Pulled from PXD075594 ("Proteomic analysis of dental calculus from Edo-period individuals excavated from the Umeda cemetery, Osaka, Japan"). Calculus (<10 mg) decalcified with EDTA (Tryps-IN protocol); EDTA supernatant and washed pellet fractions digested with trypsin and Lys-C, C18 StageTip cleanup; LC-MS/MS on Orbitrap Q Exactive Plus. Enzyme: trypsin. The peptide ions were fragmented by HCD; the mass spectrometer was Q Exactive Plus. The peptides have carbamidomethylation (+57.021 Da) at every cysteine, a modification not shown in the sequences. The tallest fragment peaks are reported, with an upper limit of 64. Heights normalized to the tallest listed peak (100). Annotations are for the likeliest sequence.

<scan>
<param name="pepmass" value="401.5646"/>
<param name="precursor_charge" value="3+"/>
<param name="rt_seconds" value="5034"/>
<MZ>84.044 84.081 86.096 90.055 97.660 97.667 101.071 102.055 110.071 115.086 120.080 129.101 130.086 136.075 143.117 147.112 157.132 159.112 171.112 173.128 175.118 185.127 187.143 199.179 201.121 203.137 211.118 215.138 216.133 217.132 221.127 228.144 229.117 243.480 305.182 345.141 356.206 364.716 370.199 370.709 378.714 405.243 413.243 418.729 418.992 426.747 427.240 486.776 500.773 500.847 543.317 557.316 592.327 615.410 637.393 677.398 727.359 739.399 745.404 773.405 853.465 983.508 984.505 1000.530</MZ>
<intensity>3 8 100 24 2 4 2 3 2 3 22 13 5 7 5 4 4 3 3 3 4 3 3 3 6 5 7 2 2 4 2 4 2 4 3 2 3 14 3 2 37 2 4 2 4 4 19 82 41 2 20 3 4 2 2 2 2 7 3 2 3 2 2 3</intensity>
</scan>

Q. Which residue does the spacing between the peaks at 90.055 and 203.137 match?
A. The gap amounts to 113.082; the matching residue is leucine or isoleucine (L/I) at residue mass 113.084.

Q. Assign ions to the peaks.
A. {"90.055": "y1 +A", "203.137": "y2 +L", "228.144": "b2 +AR", "305.182": "b5++ +PRQ", "378.714": "b6++ +F", "853.465": "b7 +P", "427.240": "b7++", "500.773": "b8++ +F", "557.316": "b9++ +L", "185.127": "y2-H2O", "211.118": "b2-NH3", "592.327": "b5-NH3", "739.399": "b6-NH3", "370.199": "b6-NH3++", "418.729": "b7-NH3++", "983.508": "b8-NH3", "773.405": "internal PRQFPF", "84.044": "Q-NH3 immonium", "86.096": "L/I immonium", "101.071": "Q immonium", "120.080": "F immonium", "984.505": "b8-NH3 iso1"}

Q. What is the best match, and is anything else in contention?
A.
#1 ARPRQFPFLA (0.99)

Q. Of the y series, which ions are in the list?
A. y1 and y2.